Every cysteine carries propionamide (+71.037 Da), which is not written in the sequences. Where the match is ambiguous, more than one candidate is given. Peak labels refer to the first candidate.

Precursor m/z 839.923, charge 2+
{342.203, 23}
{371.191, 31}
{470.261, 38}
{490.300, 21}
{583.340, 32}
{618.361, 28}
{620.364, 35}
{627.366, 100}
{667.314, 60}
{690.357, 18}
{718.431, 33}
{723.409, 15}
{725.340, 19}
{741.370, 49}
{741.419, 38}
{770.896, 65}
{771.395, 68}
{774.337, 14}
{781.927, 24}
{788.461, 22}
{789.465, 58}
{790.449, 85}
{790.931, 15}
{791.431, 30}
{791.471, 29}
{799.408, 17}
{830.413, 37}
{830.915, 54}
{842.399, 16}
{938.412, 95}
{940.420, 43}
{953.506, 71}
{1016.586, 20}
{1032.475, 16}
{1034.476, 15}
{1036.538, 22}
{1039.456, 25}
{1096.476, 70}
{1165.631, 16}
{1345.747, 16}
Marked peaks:
* 667.314 = y5
* 938.412 = y7
* 1039.456 = y8
* 1096.476 = y9
* 342.203 = b3
* 470.261 = b4
* 583.340 = b5
* 741.419 = b7
* 1032.475 = y9-CH4SO
* 723.409 = b7-H2O
* 830.915 = p-H2O++
* 371.191 = int IEQ
Peptide: VIEQLGTPCPEFM[Oxidation]K
Probability correct: 90%
Mods: oxidation on M13 | Theoretical neutral mass: 1677.8106 Da | Bond coverage: 6 of 13

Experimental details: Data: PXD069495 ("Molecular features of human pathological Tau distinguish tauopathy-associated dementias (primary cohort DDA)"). The sample was obtained from Homo sapiens. Conditions of this sample: material: cerebral cortex; clinical group: Alzheimer disease; extract: sarkosyl-insoluble fraction. Enzyme used for proteolysis: trypsin. Which instrument? timsTOF Pro.